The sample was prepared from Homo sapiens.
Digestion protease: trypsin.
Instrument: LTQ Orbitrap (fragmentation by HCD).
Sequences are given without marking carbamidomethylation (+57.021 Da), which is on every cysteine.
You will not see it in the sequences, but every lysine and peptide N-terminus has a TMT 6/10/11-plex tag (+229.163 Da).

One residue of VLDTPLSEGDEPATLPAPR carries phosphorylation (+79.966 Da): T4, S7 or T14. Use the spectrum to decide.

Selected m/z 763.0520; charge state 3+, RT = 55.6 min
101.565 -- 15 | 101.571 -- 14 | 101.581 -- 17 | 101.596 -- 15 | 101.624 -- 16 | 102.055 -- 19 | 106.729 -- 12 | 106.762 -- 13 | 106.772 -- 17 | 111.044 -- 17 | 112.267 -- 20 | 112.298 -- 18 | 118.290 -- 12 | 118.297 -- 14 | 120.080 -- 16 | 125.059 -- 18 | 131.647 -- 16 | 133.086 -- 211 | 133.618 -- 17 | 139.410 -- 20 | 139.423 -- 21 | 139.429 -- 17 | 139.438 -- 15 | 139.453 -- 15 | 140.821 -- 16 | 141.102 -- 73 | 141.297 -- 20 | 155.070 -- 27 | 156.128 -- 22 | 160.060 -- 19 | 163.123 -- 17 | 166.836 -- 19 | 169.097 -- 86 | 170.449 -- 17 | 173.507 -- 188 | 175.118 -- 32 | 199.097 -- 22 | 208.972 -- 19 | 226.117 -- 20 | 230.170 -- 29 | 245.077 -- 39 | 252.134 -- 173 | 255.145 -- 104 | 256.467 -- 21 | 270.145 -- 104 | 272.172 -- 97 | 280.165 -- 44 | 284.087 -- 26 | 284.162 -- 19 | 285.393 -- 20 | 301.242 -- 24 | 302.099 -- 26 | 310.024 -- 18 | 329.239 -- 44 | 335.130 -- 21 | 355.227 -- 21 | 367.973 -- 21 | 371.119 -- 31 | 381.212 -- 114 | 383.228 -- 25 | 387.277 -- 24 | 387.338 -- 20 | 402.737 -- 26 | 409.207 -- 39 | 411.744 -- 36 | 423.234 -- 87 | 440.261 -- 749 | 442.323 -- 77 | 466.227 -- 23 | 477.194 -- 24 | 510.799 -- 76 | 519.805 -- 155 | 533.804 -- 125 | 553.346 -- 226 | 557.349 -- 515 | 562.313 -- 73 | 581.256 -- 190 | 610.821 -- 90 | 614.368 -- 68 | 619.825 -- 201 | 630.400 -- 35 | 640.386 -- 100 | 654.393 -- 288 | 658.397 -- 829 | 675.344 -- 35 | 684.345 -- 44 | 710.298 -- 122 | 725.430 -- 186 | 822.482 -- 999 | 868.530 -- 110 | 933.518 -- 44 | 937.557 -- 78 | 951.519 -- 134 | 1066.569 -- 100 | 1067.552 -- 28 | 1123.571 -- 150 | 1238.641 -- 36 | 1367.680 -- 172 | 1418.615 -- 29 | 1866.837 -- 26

Site assignment: S7 (VLDTPLS(ph)EGDEPATLPAPR). Looking at b4 at 658.397 and b6 at 868.530, the match is with S7, not with T4. There is a fit between y6 at 654.393, y7 at 725.430 and y8 at 822.482 and S7, and none between y6 at 654.393, y7 at 725.430 and y8 at 822.482 and T14.

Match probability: 99%
Interpreted peaks:
ion	m/z
imm E	102.055
int. PA-CO	141.102
int. PA	169.097
y1	175.118
tag ion	230.170
int. DE	245.077
int. PAT-H2O	252.134
y2-NH3	255.145
int. PAT	270.145
y2	272.172
int. EGD-H2O	284.087
a1	301.242
int. EGD	302.099
b1	329.239
int. PATL	383.228
y8-H2O^2	402.737
y8^2	411.744
y4-NH3	423.234
y4	440.261
b2	442.323
y5	553.346
b3	557.349
a4	630.400
b4-H2O	640.386
y6	654.393
b4	658.397
y7	725.430
y8	822.482
b6	868.530
y9-H2O	933.518
b7-H3PO4	937.557
y9	951.519
y11	1123.571
b10-H3PO4	1238.641
b11-H3PO4	1367.680